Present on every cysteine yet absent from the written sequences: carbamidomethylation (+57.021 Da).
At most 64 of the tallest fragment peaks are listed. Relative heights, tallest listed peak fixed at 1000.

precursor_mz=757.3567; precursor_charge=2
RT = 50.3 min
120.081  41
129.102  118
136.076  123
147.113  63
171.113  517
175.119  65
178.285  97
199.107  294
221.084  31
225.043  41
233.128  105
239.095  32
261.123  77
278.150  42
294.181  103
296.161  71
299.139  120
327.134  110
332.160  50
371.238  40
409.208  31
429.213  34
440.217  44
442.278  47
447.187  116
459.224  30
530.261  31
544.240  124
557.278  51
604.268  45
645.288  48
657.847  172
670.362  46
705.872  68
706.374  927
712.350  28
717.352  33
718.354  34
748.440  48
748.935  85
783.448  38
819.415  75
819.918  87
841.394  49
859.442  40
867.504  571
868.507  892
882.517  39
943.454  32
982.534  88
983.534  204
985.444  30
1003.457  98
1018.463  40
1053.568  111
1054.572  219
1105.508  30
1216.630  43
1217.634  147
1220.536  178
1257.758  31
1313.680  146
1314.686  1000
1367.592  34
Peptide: RLEFNQAMDDFK [0.90]
Modifications: none
Chemical formula: C66H100N18O21S
Mass error: -2.8 ppm
Bonds covered: 4 of 11
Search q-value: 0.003
Protein match: CUE domain-containing protein 1 (CUEDC1, Q9NWM3)
Position in protein: 44-55
What each peak is: b10 at 1220.536 | y1-H2O at 129.102 | y2 at 294.181 | y1 at 147.113 | Imm-F at 120.081 | a3 at 371.238 | b7 at 859.442 | b11 at 1367.592 | y3 at 409.208 | b9 at 1105.508

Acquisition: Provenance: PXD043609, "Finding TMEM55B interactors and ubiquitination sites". The sample material stems from Homo sapiens. The study asks how the lysosomal protein TMEM55B coordinates cellular responses to oxidative stress. GFP-tagged TMEM55B (wild type or the PPXY-motif mutant P66A) was immunoprecipitated from U2OS cells treated with or without sodium arsenite, and the interactors and ubiquitination sites of TMEM55B were identified by mass spectrometry. Sample details: strain: U2OS; material: cells; genotype: overexpression of TMEM55B-GFP; extract: GFP immunoprecipitation, gel bands. Digest: trypsin. The instrument in this experiment was Orbitrap Fusion Lumos; ions were fragmented by HCD.